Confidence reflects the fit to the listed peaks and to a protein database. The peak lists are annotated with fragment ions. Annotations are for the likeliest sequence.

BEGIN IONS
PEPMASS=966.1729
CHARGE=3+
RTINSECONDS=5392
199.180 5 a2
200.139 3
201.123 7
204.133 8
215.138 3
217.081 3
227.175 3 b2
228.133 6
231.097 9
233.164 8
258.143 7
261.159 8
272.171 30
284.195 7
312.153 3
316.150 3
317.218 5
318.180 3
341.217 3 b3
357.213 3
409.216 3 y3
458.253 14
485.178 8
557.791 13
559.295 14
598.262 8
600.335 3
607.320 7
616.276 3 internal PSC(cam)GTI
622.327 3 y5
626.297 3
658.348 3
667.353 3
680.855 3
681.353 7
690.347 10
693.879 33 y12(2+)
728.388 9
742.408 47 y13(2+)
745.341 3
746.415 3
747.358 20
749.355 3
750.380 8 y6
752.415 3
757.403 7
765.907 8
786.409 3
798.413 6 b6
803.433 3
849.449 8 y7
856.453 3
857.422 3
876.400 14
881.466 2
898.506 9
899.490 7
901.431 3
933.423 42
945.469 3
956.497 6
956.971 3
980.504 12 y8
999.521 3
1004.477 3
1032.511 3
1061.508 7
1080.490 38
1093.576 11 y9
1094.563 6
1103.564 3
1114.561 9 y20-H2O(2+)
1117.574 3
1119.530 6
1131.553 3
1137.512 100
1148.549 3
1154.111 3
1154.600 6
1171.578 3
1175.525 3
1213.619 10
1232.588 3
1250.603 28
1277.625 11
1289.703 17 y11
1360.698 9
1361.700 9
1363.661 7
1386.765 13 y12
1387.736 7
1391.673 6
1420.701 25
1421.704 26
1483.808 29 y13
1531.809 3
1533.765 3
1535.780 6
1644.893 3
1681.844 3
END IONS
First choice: ILNFYFPSC(cam)GTIPPPVIMVQNVSFR
Chance of being right: 0.99
PTMs: carbamidomethylation on C9
Mass error: +5.3 ppm
Explained intensity: 23%
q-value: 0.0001
Protein match: ATP-binding cassette sub-family F member 2 (100122186, A0A7M7IVS1)
Position in protein: 393-417
Species: Nasonia vitripennis
Observed mass: 2895.497 Da
Order not fixed by the main ion series: F4-F6, P7-I12, P15-V16, N21-V22, S23-R25
Probable second peptide in the scan: TELKQQGITDVFIGLIGFGEGMTWPR (3+), giving 231.097 = b2, 272.171 = y2, 458.253 = y3, 559.295 = y4, 600.335 = b5, 728.388 = b6, 747.358 = y6, 876.400 = y7, 933.423 = y8, 1080.490 = y9, 1137.512 = y10, 1360.698 = b12, 1420.701 = y13

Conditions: Organism: Nasonia vitripennis. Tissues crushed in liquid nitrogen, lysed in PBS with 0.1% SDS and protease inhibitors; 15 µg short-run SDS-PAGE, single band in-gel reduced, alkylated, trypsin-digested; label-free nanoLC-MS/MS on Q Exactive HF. The proteins underwent trypsin digestion. Instrument = Q Exactive HF.